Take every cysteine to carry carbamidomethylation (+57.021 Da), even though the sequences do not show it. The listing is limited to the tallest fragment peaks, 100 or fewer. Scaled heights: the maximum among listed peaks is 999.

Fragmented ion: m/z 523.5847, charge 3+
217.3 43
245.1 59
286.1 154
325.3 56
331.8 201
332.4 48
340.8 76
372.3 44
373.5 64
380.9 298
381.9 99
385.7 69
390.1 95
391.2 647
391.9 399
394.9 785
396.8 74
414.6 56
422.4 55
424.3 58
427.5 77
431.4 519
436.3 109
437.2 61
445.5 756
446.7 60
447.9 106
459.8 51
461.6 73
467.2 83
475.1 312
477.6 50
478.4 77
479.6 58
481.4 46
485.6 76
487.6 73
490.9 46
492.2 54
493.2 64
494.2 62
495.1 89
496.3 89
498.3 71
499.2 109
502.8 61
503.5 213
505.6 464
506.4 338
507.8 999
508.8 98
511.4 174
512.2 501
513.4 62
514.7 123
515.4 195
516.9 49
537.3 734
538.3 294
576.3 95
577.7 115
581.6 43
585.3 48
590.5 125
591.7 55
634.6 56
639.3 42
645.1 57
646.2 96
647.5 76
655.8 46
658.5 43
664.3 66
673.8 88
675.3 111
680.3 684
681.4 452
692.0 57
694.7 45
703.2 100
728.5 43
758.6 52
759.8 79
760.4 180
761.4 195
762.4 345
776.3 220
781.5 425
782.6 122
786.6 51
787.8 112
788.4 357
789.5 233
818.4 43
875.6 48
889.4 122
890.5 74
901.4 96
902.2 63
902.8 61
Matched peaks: y3 (390.1) | y6^2 (391.2) | b7^2 (394.9) | b8-18^2 (436.3) | b8^2 (445.5) | y7^2 (447.9) | y8^2 (505.6) | y4 (537.3) | y4 isotope (538.3) | b10^2 (590.5) | b6 (675.3) | y5 (680.3) | y6 (781.5) | y6 isotope (782.6) | b7 (788.4) | b7 isotope (789.5) | b8 (889.4) | b8 isotope (890.5)
Top candidate: GAHFFDITE[Methyl]FQDK
Confidence: 90%
PTMs: methylation on E9
Molecular formula: C73H101N17O22
Calculated monoisotopic mass: 1567.7307 Da
Precursor mass error: +1.0 ppm
Matched intensity: 38%
Backbone bonds with an ion: 6 of 12
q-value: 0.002
Neutral mass: 1567.732 Da
Residues the ladder does not order: G1-F5, Q11-K13

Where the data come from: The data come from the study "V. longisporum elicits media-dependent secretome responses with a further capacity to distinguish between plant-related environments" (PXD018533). Sample from Verticillium longisporum. The sample: strain: Vl43; material: culture supernatant (exoproteome); medium: simulated xylem medium; time: 4 days in test medium after 4 days pre-culture. The digestion used trypsin. Instrument: LTQ Orbitrap Velos, CID. MS2 resolution: low (0.5 m/z tolerance).